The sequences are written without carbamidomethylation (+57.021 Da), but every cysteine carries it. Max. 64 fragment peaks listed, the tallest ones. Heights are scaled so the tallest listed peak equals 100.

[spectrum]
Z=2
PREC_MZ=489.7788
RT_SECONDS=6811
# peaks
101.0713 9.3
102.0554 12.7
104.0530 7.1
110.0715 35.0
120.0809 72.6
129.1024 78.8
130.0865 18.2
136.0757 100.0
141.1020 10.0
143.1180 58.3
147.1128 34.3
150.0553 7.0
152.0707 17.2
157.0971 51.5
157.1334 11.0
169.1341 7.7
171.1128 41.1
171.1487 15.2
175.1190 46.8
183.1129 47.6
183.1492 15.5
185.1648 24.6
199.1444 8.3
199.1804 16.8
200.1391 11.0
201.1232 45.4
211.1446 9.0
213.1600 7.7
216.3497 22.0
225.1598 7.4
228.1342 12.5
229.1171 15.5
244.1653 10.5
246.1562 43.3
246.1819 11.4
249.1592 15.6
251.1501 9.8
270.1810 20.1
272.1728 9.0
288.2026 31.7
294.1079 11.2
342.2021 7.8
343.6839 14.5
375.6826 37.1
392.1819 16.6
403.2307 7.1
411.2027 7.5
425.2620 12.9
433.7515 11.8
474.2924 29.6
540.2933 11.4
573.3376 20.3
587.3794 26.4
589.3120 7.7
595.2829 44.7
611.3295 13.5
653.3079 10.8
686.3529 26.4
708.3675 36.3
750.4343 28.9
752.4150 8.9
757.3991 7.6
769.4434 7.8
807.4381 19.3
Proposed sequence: EVYLDLVK - 99%
Mods: none | Formula: C46H75N9O14 | Monoisotopic mass: 977.5433 Da | Precursor mass error: -0.3 ppm | Share of listed intensity explained: 30% | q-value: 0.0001 | Protein match: TOM1-like protein 1 (TOM1L1, O75674) | Protein positions: 141-148 | Taxon: Homo sapiens | Stretches of unproven order: D5-L6
Assignments:
102.0554  a1
129.1024  y1-H2O
130.0865  y1-NH3
136.0757  imm Y
147.1128  y1
201.1232  a2
229.1171  b2
246.1819  y2
342.2021  internal LDL
392.1819  b3
425.2620  y7++
474.2924  y4
587.3794  y5
750.4343  y6

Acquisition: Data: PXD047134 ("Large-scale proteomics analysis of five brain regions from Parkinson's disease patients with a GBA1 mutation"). The sample analysed here came from Homo sapiens. Sample details: material: brain tissue; clinical group: idiopathic Parkinson's disease. The digesting enzyme was trypsin. Mass spectrometer: Q Exactive HF. Fragmentation method: HCD.